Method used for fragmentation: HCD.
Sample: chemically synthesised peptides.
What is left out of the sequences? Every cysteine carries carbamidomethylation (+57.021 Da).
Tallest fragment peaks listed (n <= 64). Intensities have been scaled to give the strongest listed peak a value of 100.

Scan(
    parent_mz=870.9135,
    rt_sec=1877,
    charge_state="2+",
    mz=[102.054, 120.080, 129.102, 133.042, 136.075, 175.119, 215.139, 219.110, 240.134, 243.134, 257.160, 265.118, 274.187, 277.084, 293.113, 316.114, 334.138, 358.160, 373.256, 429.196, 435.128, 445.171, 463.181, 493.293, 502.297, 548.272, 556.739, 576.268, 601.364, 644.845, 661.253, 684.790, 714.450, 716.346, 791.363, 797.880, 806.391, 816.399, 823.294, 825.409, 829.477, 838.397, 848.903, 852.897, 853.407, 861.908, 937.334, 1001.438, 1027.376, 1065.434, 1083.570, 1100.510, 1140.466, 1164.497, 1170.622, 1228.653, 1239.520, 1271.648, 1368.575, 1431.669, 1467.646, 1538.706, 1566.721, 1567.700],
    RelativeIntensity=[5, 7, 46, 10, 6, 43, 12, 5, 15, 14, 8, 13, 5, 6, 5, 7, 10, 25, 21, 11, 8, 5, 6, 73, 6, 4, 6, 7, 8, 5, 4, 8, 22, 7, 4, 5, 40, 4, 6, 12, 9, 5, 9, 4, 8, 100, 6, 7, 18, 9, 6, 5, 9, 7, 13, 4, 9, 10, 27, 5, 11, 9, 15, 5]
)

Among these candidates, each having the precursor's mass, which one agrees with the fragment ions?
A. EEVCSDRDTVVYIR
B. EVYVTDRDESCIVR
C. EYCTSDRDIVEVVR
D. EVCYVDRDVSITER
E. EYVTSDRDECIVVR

Choice C, EYCTSDRDIVEVVR.

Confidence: 0.99
Labelled peaks:
102.054	a1
133.042	imm C(cam)
136.075	imm Y
175.119	y1
257.160	y2-NH3
265.118	a2
274.187	y2
293.113	b2
373.256	y3
435.128	b3-H2O
493.293	y8++
502.297	y4
601.364	y5
644.845	y11++
684.790	b11++
714.450	y6
716.346	y12-NH3++
797.880	y13-NH3++
806.391	y13++
829.477	y7
861.908	precursor-H2O++
1027.376	b8
1083.570	y9-NH3
1140.466	b9
1239.520	b10
1271.648	y11-NH3
1368.575	b11
1467.646	b12
1538.706	a13
1566.721	b13